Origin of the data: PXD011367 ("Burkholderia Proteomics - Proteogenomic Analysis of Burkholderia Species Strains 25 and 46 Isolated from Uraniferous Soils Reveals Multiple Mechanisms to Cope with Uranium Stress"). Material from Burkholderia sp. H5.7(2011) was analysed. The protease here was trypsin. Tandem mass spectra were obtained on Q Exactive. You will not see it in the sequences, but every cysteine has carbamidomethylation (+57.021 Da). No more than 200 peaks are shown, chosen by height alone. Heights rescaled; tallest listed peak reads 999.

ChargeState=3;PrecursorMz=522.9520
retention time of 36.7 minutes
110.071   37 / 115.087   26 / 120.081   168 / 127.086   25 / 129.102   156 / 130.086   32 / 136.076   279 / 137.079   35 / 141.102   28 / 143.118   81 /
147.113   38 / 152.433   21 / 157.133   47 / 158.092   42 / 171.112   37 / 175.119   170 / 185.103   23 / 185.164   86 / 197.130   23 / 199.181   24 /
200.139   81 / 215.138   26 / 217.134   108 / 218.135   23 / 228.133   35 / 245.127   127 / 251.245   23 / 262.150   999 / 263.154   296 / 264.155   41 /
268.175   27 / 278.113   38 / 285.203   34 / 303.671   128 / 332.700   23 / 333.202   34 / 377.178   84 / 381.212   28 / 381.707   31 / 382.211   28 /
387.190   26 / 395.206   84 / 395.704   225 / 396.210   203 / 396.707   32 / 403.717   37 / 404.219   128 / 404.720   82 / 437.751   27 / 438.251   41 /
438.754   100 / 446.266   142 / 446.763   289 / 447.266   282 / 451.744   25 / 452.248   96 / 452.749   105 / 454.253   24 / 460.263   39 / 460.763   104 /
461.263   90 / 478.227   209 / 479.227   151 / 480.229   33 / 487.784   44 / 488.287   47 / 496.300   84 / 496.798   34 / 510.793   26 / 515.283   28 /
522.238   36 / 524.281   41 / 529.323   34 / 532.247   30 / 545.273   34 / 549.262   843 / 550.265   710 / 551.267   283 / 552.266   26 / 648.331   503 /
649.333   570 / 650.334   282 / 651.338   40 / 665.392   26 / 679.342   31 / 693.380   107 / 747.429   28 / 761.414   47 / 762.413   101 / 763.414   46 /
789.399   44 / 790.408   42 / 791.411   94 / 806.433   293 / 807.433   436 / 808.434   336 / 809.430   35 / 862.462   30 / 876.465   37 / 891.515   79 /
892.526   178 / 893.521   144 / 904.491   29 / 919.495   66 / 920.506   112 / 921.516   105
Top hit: KRPFYNIVATDSR
Posterior probability: 0.99
Modifications: none
Chemical formula: C70H111N21O20
Calculated monoisotopic mass: 1565.8314 Da
Error: +1.8 ppm
Intensity explained: 40%
Backbone bonds with an ion: 9 of 12
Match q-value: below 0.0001
Order not fixed by the main ion series: K1-R2, P3-F4, Y5-N6
Assignments: 175.119 -> y1+ +R; 262.150 -> y2+ +S; 377.178 -> y3+ +D; 478.227 -> y4+ +T; 549.262 -> y5+ +A; 648.331 -> y6+ +V; 761.414 -> y7+ +I; 381.212 -> y7++; 285.203 -> b2+ +KR; 529.323 -> b4+ +PF; 806.433 -> b6+ +YN; 403.717 -> b6++; 460.263 -> b7++ +I; 158.092 -> y1-NH3+; 245.127 -> y2-NH3+; 268.175 -> b2-NH3+; 789.399 -> b6-NH3+; 395.206 -> b6-NH3++; 451.744 -> b7-NH3++; 143.118 -> int VA-CO; 171.112 -> int VA; 200.139 -> int NI-CO; 228.133 -> int NI; 278.113 -> int YN; 387.190 -> int VATD; 522.238 -> int PFYN; 120.081 -> immonium F; 136.076 -> immonium Y; 137.079 -> immonium Y isotope; 263.154 -> y2+ isotope; 264.155 -> y2+ 2nd isotope; 790.408 -> b6-NH3+ isotope